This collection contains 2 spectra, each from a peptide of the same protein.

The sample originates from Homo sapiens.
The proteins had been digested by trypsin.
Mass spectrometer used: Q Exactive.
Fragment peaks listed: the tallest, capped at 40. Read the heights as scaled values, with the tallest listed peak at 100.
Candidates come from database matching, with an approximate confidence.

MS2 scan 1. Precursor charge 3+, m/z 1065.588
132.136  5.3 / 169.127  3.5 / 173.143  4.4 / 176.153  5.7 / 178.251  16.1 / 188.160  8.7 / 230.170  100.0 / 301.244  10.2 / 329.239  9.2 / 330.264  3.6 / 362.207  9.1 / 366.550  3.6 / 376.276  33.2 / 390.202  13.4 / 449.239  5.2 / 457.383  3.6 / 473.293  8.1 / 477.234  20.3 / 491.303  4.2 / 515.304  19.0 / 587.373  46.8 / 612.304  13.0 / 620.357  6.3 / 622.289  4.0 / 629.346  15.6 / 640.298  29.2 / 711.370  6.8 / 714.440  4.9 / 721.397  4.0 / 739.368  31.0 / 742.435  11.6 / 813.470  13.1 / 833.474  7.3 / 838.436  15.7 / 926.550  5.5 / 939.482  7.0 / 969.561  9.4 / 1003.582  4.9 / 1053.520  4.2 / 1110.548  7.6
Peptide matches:
1) (+229.16)-C(+57.02)SYVVTNGLGINVFK(+229.16)DPVADPNK(+229.16) 0.99
Matched peaks: 230.170 is cleaved tag; 362.207 is a1; 376.276 is y1; 390.202 is b1; 449.239 is a2; 473.293 is y2-NH3; 477.234 is b2; 587.373 is y3; 612.304 is a3; 622.289 is b3-H2O; 640.298 is b3; 711.370 is a4; 739.368 is b4; 838.436 is b5; 939.482 is b6; 969.561 is y7; 1053.520 is b7; 1110.548 is b8

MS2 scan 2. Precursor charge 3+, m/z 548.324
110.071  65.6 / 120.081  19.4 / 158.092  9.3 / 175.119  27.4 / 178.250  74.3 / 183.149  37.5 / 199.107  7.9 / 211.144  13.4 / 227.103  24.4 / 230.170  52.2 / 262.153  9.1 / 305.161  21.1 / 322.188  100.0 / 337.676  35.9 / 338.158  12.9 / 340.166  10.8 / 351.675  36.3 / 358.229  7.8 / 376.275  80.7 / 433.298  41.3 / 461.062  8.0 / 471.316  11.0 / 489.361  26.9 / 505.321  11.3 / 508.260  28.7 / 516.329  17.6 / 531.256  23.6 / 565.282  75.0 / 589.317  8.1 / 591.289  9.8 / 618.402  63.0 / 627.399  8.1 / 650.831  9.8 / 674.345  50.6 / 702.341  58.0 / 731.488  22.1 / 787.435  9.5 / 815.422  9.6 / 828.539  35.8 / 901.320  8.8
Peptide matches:
1) (+229.16)-YDGHLPIEIK(+229.16) 0.99
Matched peaks: 110.071 is immonium H; 183.149 is internal LP-CO; 211.144 is internal LP; 230.170 is cleaved tag; 351.675 is b4^2+; 376.275 is y1; 471.316 is y6^2+; 489.361 is y2; 508.260 is b2; 565.282 is b3; 618.402 is y3; 674.345 is a4; 702.341 is b4; 731.488 is y4; 787.435 is a5; 815.422 is b5; 828.539 is y5

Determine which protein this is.
Nicotinamide phosphoribosyltransferase (NAMPT, P43490).

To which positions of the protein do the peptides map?
YDGHLPIEIK (108-117), CSYVVTNGLGINVFKDPVADPNK (401-423).

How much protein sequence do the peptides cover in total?
They cover 7% of the protein, 33 of its 491 residues.